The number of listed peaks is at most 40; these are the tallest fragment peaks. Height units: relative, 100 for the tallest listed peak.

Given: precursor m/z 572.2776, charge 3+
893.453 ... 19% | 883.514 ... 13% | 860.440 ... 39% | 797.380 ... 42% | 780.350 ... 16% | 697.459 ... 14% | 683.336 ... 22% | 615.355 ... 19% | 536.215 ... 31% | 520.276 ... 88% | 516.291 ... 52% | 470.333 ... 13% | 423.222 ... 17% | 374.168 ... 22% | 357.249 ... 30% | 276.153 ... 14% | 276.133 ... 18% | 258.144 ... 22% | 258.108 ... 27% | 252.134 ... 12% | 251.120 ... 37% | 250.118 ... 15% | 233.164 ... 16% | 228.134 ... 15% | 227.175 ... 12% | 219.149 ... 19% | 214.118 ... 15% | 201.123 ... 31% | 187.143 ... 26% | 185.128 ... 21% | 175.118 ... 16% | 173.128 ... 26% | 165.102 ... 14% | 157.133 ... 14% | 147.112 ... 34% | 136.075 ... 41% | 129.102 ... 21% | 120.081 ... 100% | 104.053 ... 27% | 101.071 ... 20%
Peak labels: 147.112 (y1), 276.153 (y2), 423.222 (y3), 520.276 (y4), 683.336 (y5), 797.380 (y6), 536.215 (b4), 129.102 (y1-H2O), 258.144 (y2-H2O), 780.350 (y6-NH3), 251.120 (a2), 228.134 (IN internal), 258.108 (QE internal), 276.133 (FQ internal), 374.168 (PFE internal), 101.071 (imm(Q)), 104.053 (imm(M)), 120.081 (imm(F)), 136.075 (imm(Y))
Putative peptide: MFQEPATINYPFEK (confident)
PTMs: none; Calculated mass: 1713.8072 Da; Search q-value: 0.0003; Precursor neutral mass: 1713.811 Da; Residues the ladder does not order: M1-E4, P5-I8

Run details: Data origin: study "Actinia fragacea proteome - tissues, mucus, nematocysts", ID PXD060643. The sample was obtained from Actinia fragacea. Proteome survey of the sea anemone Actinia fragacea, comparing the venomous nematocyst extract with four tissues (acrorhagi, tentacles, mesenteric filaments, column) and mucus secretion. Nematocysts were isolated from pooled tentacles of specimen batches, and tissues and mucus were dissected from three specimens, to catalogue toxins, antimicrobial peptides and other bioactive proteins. The sample: material: nematocysts; extract: SDT buffer protein extract, trypsin digest. Proteolysis was carried out with trypsin. The instrument was Q Exactive HF.